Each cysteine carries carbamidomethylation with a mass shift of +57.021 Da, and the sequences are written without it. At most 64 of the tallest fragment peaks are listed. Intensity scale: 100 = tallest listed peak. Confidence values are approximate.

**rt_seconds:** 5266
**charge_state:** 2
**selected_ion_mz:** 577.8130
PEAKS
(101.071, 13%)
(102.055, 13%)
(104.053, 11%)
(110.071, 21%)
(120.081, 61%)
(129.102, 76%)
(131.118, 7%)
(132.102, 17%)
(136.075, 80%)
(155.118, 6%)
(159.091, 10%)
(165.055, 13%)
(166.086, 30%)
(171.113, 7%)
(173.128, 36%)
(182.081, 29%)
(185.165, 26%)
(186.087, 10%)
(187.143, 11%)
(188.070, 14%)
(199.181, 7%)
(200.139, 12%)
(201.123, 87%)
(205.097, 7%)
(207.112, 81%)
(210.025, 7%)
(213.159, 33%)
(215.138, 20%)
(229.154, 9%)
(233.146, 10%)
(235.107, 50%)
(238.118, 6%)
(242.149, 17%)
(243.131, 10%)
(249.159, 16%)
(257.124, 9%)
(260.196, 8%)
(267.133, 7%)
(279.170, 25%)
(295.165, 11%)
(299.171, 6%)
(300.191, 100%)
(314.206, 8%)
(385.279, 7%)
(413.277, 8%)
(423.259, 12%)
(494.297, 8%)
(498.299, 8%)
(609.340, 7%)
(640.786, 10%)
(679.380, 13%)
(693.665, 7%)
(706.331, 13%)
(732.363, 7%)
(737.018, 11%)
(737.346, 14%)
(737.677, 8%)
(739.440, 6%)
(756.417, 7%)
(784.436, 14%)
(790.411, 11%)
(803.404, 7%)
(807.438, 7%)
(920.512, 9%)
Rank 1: SFLQNAAKLY (99%)
Formula: C54H83N13O15; Calculated mass: 1153.6132 Da; Mass error: -1.5 ppm; Share of listed intensity explained: 33%; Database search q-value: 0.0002; Organism: Homo sapiens; Observed mass: 1153.611 Da
Assignments:
- y1, 182.08
- y2, 295.17
- y3, 423.26
- y4, 494.30
- y6, 679.38
- y7, 807.44
- y8, 920.51
- b2, 235.11
- b7, 732.36
- y7-NH3, 790.41
- a2, 207.11
- internal NAA, 257.12
- imm Q, 101.07
- imm F, 120.08
- imm Y, 136.08

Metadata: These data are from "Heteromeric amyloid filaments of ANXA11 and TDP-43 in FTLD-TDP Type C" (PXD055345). The specimen is from Homo sapiens. The protease used was chymotrypsin. Tandem mass spectra were obtained on Q Exactive Plus by means of HCD fragmentation.